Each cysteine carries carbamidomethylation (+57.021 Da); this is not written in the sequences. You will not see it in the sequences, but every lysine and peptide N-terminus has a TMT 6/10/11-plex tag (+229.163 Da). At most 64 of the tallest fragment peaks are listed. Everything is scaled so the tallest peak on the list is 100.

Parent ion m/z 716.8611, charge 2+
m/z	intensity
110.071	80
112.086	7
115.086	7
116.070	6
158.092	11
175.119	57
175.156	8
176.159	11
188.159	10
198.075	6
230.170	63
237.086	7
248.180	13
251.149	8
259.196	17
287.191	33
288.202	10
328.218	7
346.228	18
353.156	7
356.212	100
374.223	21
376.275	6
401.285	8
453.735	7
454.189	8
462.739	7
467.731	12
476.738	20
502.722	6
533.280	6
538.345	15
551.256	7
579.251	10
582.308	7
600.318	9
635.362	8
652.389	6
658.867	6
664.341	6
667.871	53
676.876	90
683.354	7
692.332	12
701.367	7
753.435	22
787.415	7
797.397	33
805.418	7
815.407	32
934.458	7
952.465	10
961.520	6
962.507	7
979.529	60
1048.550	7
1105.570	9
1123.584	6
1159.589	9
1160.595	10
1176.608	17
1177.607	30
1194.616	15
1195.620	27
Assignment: GS[+79.9663]PETNHLIR, probability 99%
PTMs: phosphorylation on S2
Molecular formula: C55[13C]4H99N17[15N]O21P
Theoretical neutral mass: 1431.7074 Da
Precursor mass error: +0.1 ppm
Share of listed intensity explained: 59%
Bond coverage: 8 of 9
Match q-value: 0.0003
Taxon: Homo sapiens
Neutral mass: 1431.708 Da
Fragment ions:
imm H: 110.071
imm R-NH3: 112.086
y1-NH3: 158.092
y1: 175.119
whole tag: 230.170
internal HL: 251.149
a1: 259.196
b1: 287.191
y2: 288.202
internal TNH: 353.156
b2-H3PO4: 356.212
y3: 401.285
b2: 454.189
b7-H3PO4^2+: 467.731
y4: 538.345
internal PETNH: 579.251
b4-H3PO4: 582.308
y5-NH3: 635.362
y5: 652.389
prec-H3PO4^2+: 667.871
b5-H3PO4: 683.354
internal PETNHL: 692.332
y6: 753.435
b6-H3PO4: 797.397
b7-H3PO4: 934.458
y8-H2O: 961.520
y8-NH3: 962.507
y8: 979.529
y9-H3PO4: 1048.550

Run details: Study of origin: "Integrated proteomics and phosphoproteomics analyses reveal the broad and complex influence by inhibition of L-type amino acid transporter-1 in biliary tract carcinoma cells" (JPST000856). In terms of species, the sample is from Homo sapiens. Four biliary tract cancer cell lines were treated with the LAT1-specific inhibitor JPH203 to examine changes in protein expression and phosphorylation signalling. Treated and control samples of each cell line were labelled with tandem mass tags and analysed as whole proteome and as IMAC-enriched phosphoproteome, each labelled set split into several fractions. Experimental condition: strain: KKU-213; material: biliary tract cancer cells; extract: IMAC phosphopeptide enrichment. Enzyme: trypsin. Spectra from Q Exactive.